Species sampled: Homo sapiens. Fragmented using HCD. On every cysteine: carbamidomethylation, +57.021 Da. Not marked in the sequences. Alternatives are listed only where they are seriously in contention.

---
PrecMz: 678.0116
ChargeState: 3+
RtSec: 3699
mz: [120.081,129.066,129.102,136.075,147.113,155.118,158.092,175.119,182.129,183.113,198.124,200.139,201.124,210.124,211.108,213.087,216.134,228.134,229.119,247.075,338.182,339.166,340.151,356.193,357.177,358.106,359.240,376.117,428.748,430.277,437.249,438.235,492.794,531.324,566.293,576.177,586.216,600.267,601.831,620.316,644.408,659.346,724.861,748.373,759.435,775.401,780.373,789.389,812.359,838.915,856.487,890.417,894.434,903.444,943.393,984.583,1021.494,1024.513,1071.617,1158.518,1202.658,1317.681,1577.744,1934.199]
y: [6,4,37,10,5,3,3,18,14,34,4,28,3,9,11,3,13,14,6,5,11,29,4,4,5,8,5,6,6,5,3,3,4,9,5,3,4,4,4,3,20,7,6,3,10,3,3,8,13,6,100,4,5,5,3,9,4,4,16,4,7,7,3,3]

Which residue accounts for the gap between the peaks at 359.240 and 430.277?
Here the gap is 71.037, a match for alanine (A) with its residue mass of 71.037.

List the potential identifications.
QVQVEMDMSKPDLTAALR (99%)

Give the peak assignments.
856.487 is y8; 339.166 is b3-NH3; 200.139 is a2; 644.408 is y6; 175.119 is y1; 1071.617 is y10; 228.134 is b2; 216.134 is int. SK; 812.359 is b7-H2O; 211.108 is b2-NH3; 338.182 is b3-H2O; 759.435 is y7; 984.583 is y9; 531.324 is y5; 210.124 is b2-H2O; 358.106 is int. EMD-H2O; 789.389 is y14 2+; 659.346 is y12 2+; 1202.658 is y11; 1317.681 is y12; 428.748 is y8 2+; 229.119 is int. VE; 724.861 is y13 2+; 838.915 is y15 2+; 376.117 is int. EMD; 247.075 is int. MD; 566.293 is b5-H2O; 894.434 is y16-NH3 2+; 357.177 is int. QVE; 359.240 is y3; 430.277 is y4; 356.193 is b3; 198.124 is int. SK-H2O; 601.831 is y11 2+; 492.794 is y9 2+; 1158.518 is b10-H2O; 438.235 is b4-NH3; 201.124 is int. VE-CO; 213.087 is int. PD; 437.249 is b4-H2O; 943.393 is b8-H2O; 158.092 is y1-NH3; 780.373 is y14-H2O 2+

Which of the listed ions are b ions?
b2 and b3.

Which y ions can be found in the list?
y1, y3, y4, y5, y6, y7, y8, y9, y10, y11, y12, y13, y14 and y15.